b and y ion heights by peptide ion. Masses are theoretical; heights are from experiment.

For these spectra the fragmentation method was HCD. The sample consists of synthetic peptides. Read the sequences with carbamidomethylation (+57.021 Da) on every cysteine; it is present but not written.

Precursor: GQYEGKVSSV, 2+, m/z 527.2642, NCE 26
118.09/70 <y1>;186.09/750 <b2>;205.12/140 <y2>;292.15/40 <y3>;349.15/130 <b3>;391.22/20 <y4>;434.72/160 <y8 2+>;478.19/30 <b4>
519.31/20 <y5>;576.34/410 <y6>;663.31/20 <b6>;705.38/390 <y7>;762.38/60 <b7>;849.41/80 <b8>;868.44/1000 <y8>;936.44/50 <b9>

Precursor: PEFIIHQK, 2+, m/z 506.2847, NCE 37
147.11/180 <y1>;227.10/1000 <b2>;275.17/230 <y2>;374.17/470 <b3>;412.23/790 <y3>;487.26/220 <b4>;525.31/320 <y4>;600.34/80 <b5>
638.40/180 <y5>;785.47/380 <y6>;914.51/230 <y7>

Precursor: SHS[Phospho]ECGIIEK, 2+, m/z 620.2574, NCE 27
147.11/290 <y1>;225.10/1000 <b2>;276.16/390 <y2>;389.24/350 <y3>;392.10/50 <b3>;426.14/50 <b7 2+>;502.32/40 <y4>;521.14/50 <b4>
547.20/20 <b9 2+>;559.34/140 <y5>;576.74/440 <y9 2+>;681.17/60 <b5>;719.38/160 <y6>;738.19/100 <b6>;848.42/250 <y7>;851.28/440 <b7>
964.36/290 <b8>;1015.42/600 <y8>;1093.40/190 <b9>

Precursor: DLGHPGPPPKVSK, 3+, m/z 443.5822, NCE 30
147.11/130 <y1>;229.12/190 <b2>;234.14/180 <y2>;289.14/90 <b6 2+>;328.21/80 <y6 2+>;333.21/160 <y3>;337.67/130 <b7 2+>;376.74/520 <y7 2+>
386.19/50 <b8 2+>;405.25/170 <y8 2+>;423.20/210 <b4>;453.77/820 <y9 2+>;461.31/100 <y4>;522.30/20 <y10 2+>;550.81/340 <y11 2+>;558.36/610 <y5>
577.27/620 <b6>;607.36/60 <y12 2+>;655.41/680 <y6>;752.47/350 <y7>;771.38/10 <b8>;809.49/250 <y8>;906.54/1000 <y9>

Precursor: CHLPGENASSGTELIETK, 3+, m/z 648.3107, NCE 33
147.11/150 <y1>;248.16/420 <y2>;298.10/700 <b2>;347.65/150 <b6 2+>;377.20/370 <y3>;404.67/310 <b7 2+>;411.18/1000 <b3>;440.19/260 <b8 2+>
490.29/290 <y4>;565.26/180 <b5>;603.37/310 <y5>;694.30/390 <b6>;732.41/220 <y6>;808.34/520 <b7>;833.46/200 <y7>;879.38/210 <b8>
890.48/410 <y8>;966.41/70 <b9>;977.51/450 <y9>;1064.55/370 <y10>;1135.58/30 <y11>

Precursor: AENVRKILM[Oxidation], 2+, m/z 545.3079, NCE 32
166.05/1000 <y1>;201.09/324 <b2>;279.14/479 <y2>;315.13/141 <b3>;349.70/28 <b6 2+>;406.24/268 <b7 2+>;414.20/28 <b4>;445.27/268 <y7 2+>
462.78/310 <b8 2+>;509.79/197 <y8 2+>;520.32/42 <y4>;570.30/99 <b5>;676.42/127 <y5>;698.39/465 <b6>;775.49/85 <y6>;811.48/563 <b7>
889.53/253 <y7>;924.56/408 <b8>;1018.57/28 <y8>

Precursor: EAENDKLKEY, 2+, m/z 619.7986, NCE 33
182.08/1000 <y1>;201.09/769 <b2>;311.12/231 <y2>;330.13/96 <b3>;439.22/865 <y3>;455.24/269 <y7 2+>;464.74/192 <b8 2+>;519.76/231 <y8 2+>
529.26/500 <b9 2+>;552.30/308 <y4>;555.28/500 <y9 2+>;559.20/77 <b5>;680.40/442 <y5>;687.29/192 <b6>;795.42/346 <y6>;800.38/500 <b7>
909.47/558 <y7>;928.47/289 <b8>;1038.51/461 <y8>;1057.52/135 <b9>

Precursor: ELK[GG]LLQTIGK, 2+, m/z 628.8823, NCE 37
147.11/170 <y1>;204.13/1000 <y2>;317.22/370 <y3>;356.22/150 <b5 2+>;418.27/520 <y4>;485.27/320 <b3>;507.82/70 <y8 2+>;546.32/330 <y5>
564.36/20 <y9 2+>;598.36/50 <b4>;659.41/700 <y6>;711.44/20 <b5>;772.49/590 <y7>;1014.63/110 <y8>